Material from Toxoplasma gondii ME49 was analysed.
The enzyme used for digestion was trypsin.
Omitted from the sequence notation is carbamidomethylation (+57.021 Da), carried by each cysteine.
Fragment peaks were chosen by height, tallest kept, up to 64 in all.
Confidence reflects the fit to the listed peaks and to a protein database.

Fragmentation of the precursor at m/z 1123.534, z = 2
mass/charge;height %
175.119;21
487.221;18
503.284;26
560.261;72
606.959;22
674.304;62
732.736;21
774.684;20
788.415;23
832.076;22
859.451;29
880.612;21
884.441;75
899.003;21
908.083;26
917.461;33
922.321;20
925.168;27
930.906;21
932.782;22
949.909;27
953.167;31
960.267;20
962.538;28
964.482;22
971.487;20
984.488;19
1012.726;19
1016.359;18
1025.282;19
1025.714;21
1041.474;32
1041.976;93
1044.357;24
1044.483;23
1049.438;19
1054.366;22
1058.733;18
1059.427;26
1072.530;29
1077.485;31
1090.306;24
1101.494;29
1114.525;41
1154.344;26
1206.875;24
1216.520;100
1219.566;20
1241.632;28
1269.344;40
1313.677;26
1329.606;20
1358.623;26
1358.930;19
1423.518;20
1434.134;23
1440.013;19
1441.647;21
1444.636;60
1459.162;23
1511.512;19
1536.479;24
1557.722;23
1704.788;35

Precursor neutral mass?
A neutral mass of 2245.053 Da follows from (m/z − 1.00728) × 2.

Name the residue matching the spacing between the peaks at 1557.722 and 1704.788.
It works out to 147.066, which fits phenylalanine (F) (residue mass 147.068).

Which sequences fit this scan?
VLAEEFLDIN(+0.98)GCPINPQCR (prob. 0.99)

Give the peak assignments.
175.119: y1
560.261: y4
674.304: y5
884.441: y7
917.461: b8
1101.494: y9
1114.525: precursor-18^2+
1216.520: y10
1329.606: y11
1444.636: y12
1557.722: y13
1704.788: y14

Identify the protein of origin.
Vacuolar proton pump subunit B (TGME49_219800, A0A125YPJ1), residues 128 to 146.

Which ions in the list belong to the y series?
y1, y4, y5, y7, y9, y10, y11, y12, y13 and y14.